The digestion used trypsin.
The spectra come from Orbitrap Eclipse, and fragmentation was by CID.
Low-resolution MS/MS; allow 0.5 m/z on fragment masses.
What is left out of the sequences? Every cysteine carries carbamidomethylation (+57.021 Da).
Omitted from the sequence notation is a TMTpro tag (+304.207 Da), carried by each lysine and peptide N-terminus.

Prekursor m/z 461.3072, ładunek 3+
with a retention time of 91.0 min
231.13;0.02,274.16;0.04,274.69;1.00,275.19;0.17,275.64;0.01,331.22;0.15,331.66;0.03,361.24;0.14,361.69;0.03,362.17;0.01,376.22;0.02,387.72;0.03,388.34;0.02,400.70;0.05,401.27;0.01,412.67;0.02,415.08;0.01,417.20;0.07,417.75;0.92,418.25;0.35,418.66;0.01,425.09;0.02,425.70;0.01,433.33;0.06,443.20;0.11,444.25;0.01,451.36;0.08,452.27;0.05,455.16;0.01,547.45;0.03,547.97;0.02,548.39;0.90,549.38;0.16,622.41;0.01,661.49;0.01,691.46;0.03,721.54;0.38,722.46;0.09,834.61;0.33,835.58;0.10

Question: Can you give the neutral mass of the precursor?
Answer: A neutral mass of 1380.900 Da follows from (m/z − 1.00728) × 3.

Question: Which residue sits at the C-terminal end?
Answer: The residue is lysine (K).

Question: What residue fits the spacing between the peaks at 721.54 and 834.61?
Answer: Taking the difference yields 113.07, in agreement with leucine or isoleucine (L/I), residue mass 113.08.

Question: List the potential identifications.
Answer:
  LFGVLPK (99%)

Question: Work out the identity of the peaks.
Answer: [(274.69, "y2²⁺"), (331.22, "y3²⁺"), (361.24, "b4²⁺"), (417.75, "b5²⁺"), (433.33, "y1-H2O"), (451.36, "y1"), (547.45, "b2-H2O"), (548.39, "y2"), (549.38, "y2 M+1"), (721.54, "b4"), (722.46, "b4 M+1"), (834.61, "b5"), (835.58, "b5 M+1")]

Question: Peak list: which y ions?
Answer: y1, y2 and y3.

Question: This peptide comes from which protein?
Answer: Transcriptional regulator, MarR family (KY5_4955, A0A291QEU4), residues 153 to 159.

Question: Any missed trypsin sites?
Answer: No missed cleavages.

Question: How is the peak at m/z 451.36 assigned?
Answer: m/z 451.36 is assigned as y1, that is, the last residue (K), charge 1+.